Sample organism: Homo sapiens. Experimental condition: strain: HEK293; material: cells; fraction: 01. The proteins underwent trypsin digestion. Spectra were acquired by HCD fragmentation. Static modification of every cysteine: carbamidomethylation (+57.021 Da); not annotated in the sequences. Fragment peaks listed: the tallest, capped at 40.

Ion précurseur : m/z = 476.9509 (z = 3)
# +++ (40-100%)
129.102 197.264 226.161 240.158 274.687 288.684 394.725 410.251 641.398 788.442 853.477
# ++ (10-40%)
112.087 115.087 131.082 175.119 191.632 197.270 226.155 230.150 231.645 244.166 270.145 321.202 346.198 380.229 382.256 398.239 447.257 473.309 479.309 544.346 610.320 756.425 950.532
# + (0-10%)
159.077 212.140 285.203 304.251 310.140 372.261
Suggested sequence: RKPPPPDPATKPK
Reliability: 99%
Mods: none | Protein match: Scavenger receptor class F member 2 (SCARF2, Q96GP6) | Residues: 657-669 | Observed mass: 1427.831 Da | Order not fixed by the main ion series: R1-K2, P12-K13
Annotated peaks: {"y6": 641.398, "b7++": 394.725, "b4++": 240.158, "b5++": 288.684, "y1-H2O": 129.102, "y8": 853.477, "b7": 788.442, "y2": 244.166, "y6++": 321.202, "internal TK": 230.150, "internal PATK": 398.239, "b3": 382.256, "b3++": 191.632, "internal PAT": 270.145, "y5": 544.346, "y7": 756.425, "internal PDPATK": 610.320, "imm R-NH3": 112.087, "y9": 950.532, "b4": 479.309, "b4-NH3++": 231.645, "y4": 473.309, "y2-H2O": 226.155, "y3": 372.261, "internal TK-H2O": 212.140, "internal PPD": 310.140, "b2": 285.203}